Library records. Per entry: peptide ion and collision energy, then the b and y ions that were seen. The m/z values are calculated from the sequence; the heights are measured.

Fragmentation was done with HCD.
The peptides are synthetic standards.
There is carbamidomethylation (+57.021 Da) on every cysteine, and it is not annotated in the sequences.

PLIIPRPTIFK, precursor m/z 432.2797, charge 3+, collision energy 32
147.11 34 y(1)
211.14 50 b(2)
294.18 26 y(2)
324.23 15 b(3)
407.27 2 y(3)
429.76 37 y(7)++
437.31 2 b(4)
444.79 6 b(8)++
486.31 28 y(8)++
501.33 2 b(9)++
542.85 28 y(9)++
599.39 24 y(10)++
605.37 7 y(5)
761.47 2 y(6)
858.52 100 y(7)
888.57 6 b(8)
971.60 22 y(8)
1001.65 5 b(9)
1084.69 3 y(9)

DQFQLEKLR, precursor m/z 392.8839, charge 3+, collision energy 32
175.12 45 y(1)
208.65 8 y(3)++
244.09 22 b(2)
273.17 4 y(4)++
288.20 44 y(2)
329.72 19 y(5)++
393.75 12 y(6)++
416.30 58 y(3)
467.28 19 y(7)++
545.34 69 y(4)
658.42 100 y(5)
786.48 16 y(6)

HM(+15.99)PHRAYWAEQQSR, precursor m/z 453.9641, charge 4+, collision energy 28
175.12 13 y(1)
195.61 2 y(3)++
259.64 5 y(4)++
262.15 42 y(2)
285.10 38 b(2)
303.81 1 b(7)+++
338.16 2 b(5)++
359.68 2 y(6)++
365.84 34 b(8)+++
373.68 5 b(6)++
389.52 17 b(9)+++
390.21 75 y(3)
432.53 12 b(10)+++
455.21 41 b(7)++
475.22 2 b(11)+++
510.25 2 y(12)+++
518.27 94 y(4)
534.25 27 y(8)++
548.25 80 b(8)++
559.26 14 y(13)+++
569.77 12 y(9)++
583.77 100 b(9)++
647.31 41 y(5)
648.29 59 b(10)++
712.32 7 b(11)++
716.35 1 y(11)++
718.35 7 y(6)
909.41 3 b(7)

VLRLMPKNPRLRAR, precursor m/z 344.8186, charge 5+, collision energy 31
175.12 73 y(1)
246.16 9 y(2)
256.84 9 y(6)+++
294.85 9 y(7)+++
337.55 9 y(8)+++
369.26 29 b(3)
369.90 100 y(9)+++
384.75 24 y(6)++
413.58 7 y(10)+++
441.77 38 y(7)++
476.79 11 b(8)++
482.34 16 b(4)
505.82 33 y(8)++
554.35 40 y(9)++
619.87 4 y(10)++

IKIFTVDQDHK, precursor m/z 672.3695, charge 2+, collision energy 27
147.11 8 y(1)
242.19 62 b(2)
284.17 29 y(2)
355.27 28 b(3)
399.20 2 y(3)
502.34 8 b(4)
527.26 17 y(4)
551.78 20 y(9)++
599.32 9 b(10)++
615.83 34 y(10)++
642.28 15 y(5)
702.45 6 b(6)
741.35 17 y(6)
817.48 10 b(7)
842.40 42 y(7)
989.47 90 y(8)
1060.57 20 b(9)
1102.55 100 y(9)
1197.63 6 b(10)

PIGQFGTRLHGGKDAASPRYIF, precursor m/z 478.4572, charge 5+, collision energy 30
166.09 100 y(1)
211.14 20 b(2)
268.17 5 b(3)
279.17 2 y(2)
348.20 6 y(5)++
369.87 2 b(10)+++
396.22 11 b(4)
407.89 1 b(12)+++
427.23 1 y(7)++
429.24 3 b(8)++
450.59 9 b(13)+++
485.78 3 b(9)++
488.93 8 b(14)+++
512.61 14 b(15)+++
536.29 9 b(16)+++
543.29 2 b(5)
554.31 4 b(10)++
563.31 2 y(15)+++
565.30 5 b(17)+++
582.82 2 b(11)++
596.99 1 y(16)+++
598.33 5 y(4)
611.33 4 b(12)++
616.00 5 y(17)+++
641.33 4 y(12)++
649.68 17 b(19)+++
665.02 4 y(18)+++
675.38 6 b(13)++
695.39 46 y(5)
704.04 14 b(20)+++
726.71 3 y(20)+++
732.89 2 b(14)++
782.42 10 y(6)
844.46 2 y(15)++
847.44 3 b(17)++
853.46 2 y(7)
924.49 1 y(8)

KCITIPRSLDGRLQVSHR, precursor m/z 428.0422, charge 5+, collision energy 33
156.59 7 y(2)++
175.12 68 y(1)
200.11 8 y(3)++
249.64 2 y(4)++
252.14 3 b(4)++
289.13 7 b(2)
299.18 1 y(7)+++
312.18 40 y(2)
318.19 27 y(8)+++
370.21 2 y(6)++
399.21 57 y(3)
402.22 7 b(3)
423.23 1 y(11)+++
435.25 1 b(7)++
448.26 4 y(7)++
466.59 5 b(12)+++
475.27 4 y(12)+++
476.78 64 y(8)++
478.77 3 b(8)++
498.28 35 y(4)
503.26 16 b(4)
507.62 100 y(13)+++
534.29 7 y(9)++
545.31 16 y(14)+++
546.98 12 b(14)+++
579.00 56 y(15)+++
580.00 10 b(15)+++
590.83 1 y(10)++
592.83 6 b(10)++
616.35 2 b(5)
616.69 8 y(16)+++
626.34 4 y(5)
634.35 6 y(11)++
739.42 3 y(6)
755.93 7 b(13)++

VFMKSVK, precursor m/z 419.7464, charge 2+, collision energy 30
147.11 20 y(1)
246.18 5 y(2)
247.14 27 b(2)
296.68 2 y(5)++
333.21 26 y(3)
370.21 39 y(6)++
461.31 23 y(4)
592.35 100 y(5)
692.38 2 b(6)
739.42 78 y(6)